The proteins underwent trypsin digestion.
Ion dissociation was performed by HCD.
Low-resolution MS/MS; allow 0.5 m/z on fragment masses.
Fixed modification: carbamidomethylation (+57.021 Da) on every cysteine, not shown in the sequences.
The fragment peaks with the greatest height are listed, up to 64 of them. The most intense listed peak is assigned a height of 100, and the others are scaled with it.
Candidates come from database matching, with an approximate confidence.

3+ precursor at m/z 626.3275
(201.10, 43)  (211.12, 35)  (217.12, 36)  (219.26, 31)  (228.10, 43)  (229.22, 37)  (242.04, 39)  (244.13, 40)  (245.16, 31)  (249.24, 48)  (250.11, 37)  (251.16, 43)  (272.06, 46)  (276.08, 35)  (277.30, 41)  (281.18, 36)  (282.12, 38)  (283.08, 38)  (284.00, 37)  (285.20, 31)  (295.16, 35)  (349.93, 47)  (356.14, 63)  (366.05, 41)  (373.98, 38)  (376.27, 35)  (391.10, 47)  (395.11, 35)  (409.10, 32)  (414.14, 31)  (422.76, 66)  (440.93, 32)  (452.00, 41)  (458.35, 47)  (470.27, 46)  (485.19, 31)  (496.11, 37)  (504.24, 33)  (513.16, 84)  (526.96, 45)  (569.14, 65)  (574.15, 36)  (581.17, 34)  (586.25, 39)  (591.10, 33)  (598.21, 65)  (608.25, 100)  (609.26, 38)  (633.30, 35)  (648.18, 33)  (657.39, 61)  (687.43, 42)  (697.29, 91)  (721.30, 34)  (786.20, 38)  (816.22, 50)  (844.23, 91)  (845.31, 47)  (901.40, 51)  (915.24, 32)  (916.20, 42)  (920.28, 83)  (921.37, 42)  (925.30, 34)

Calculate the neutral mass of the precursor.
Result 1875.961 Da; calc: (m/z − 1.00728) × 3.

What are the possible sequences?
RPSEVQFISSLEEDLK
Confidence: almost certain, 99%

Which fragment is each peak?
m/z 504.24: y4
m/z 569.14: b5
m/z 633.30: y5
m/z 687.43: b12++
m/z 697.29: b6
m/z 844.23: b7
m/z 845.31: b7 isotope
m/z 920.28: y8
m/z 921.37: y8 isotope

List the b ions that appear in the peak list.
b5, b6, b7 and b12.

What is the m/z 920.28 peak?
Identity of m/z 920.28: y8 - the last 8 residues (SSLEEDLK), charge 1+.

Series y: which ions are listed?
y4, y5 and y8.

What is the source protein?
CCA-adding enzyme (cca, P42977), residues 94 to 109.